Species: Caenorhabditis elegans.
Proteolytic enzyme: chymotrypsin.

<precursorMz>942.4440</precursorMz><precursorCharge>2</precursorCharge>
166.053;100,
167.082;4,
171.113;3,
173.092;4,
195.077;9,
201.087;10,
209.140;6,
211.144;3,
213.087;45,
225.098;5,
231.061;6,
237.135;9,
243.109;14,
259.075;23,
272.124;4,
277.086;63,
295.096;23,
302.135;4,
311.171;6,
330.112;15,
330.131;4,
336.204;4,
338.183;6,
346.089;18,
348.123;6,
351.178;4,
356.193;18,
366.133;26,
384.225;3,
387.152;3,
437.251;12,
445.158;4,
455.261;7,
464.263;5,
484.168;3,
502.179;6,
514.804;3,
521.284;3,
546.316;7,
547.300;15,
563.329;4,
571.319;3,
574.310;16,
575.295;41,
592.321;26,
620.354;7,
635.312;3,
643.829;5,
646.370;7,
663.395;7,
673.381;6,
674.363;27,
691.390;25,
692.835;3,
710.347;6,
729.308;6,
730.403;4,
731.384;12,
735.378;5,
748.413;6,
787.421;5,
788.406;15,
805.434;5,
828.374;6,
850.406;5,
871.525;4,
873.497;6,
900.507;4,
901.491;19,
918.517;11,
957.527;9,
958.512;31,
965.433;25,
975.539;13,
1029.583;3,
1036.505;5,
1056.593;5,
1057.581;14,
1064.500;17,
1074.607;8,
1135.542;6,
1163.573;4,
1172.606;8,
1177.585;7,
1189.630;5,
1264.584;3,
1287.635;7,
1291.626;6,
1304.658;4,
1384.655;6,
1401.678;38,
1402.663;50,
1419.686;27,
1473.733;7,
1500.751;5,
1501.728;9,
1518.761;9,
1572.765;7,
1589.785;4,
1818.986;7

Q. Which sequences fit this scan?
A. QNIVHVGGLGVDDDVAEM[+15.9949]
Confidence: near certain, 99%

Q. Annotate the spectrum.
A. 166.053 is y1; 295.096 is y2; 366.133 is y3; 243.109 is b2; 356.193 is b3; 455.261 is b4; 592.321 is b5; 691.390 is b6; 748.413 is b7; 805.434 is b8; 918.517 is b9; 975.539 is b10; 1074.607 is b11; 1189.630 is b12; 1304.658 is b13; 1419.686 is b14; 710.347 is b14++; 1518.761 is b15; 1589.785 is b16; 277.086 is y2-H2O; 302.135 is y3-CH4SO; 348.123 is y3-H2O; 225.098 is b2-H2O; 338.183 is b3-H2O; 437.251 is b4-H2O; 574.310 is b5-H2O; 575.295 is b5-NH3; 673.381 is b6-H2O; 674.363 is b6-NH3; 730.403 is b7-H2O; 731.384 is b7-NH3; 787.421 is b8-H2O; 788.406 is b8-NH3; 900.507 is b9-H2O; 901.491 is b9-NH3; 957.527 is b10-H2O; 958.512 is b10-NH3; 1056.593 is b11-H2O; 1057.581 is b11-NH3; 1172.606 is b12-NH3; 1287.635 is b13-NH3; 643.829 is b13-H2O++; 1401.678 is b14-H2O; 1402.663 is b14-NH3; 1500.751 is b15-H2O; 1501.728 is b15-NH3; 1572.765 is b16-NH3; 663.395 is a6; 171.113 is GL internal; 173.092 is AE-CO internal; 201.087 is AE internal; 209.140 is VH-CO internal; 231.061 is DD internal; 237.135 is VH internal; 272.124 is GVD internal; 330.131 is VDD internal; 336.204 is VHV internal; 346.089 is DDD internal; 351.178 is HVGG internal; 387.152 is GVDD internal; 445.158 is VDDD internal; 464.263 is NIVH internal